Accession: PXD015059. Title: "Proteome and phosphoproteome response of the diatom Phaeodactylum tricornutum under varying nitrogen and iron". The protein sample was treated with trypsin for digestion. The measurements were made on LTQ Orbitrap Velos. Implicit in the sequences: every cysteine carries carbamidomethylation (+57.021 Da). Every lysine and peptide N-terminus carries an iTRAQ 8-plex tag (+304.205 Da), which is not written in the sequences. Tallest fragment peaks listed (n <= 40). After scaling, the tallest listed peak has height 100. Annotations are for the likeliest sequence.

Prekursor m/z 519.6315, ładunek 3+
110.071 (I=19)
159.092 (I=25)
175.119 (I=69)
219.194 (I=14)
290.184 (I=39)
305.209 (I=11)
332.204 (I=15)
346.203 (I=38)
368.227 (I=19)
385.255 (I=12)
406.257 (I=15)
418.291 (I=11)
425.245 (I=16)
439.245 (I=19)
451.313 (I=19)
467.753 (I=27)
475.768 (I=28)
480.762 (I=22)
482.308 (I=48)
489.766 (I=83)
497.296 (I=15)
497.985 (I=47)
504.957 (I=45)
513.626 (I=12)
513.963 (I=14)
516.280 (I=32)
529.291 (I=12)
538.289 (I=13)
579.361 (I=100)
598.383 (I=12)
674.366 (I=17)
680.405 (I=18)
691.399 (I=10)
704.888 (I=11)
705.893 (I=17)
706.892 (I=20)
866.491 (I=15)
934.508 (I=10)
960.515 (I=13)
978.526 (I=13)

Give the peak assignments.
159.092 = imm(W), 175.119 = y1, 290.184 = y5(2+), 346.203 = b3(2+), 368.227 = y3-NH3, 385.255 = y3, 439.245 = b4(2+), 480.762 = b5-H2O(2+), 482.308 = y4, 489.766 = b5(2+), 513.626 = parent-H2O(3+), 513.963 = parent-NH3(3+), 529.291 = b6-H2O(2+), 538.289 = b6(2+), 579.361 = y5, 674.366 = b3-NH3, 680.405 = y6, 691.399 = b3, 866.491 = y7, 960.515 = b5-H2O, 978.526 = b5

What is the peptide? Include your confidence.
  RTEWTPPPLR - 99%

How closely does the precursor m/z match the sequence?
theoretical_mz=519.6332; error=-3.3 ppm.

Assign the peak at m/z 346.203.
The m/z 346.203 peak is b3(2+), meaning the first 3 residues (RTE), charge 2+.

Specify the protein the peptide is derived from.
dihydroxy-acid dehydratase (PHATRDRAFT_20547, B7G0B2), residues 522 to 531.

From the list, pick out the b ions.
b3, b4, b5 and b6.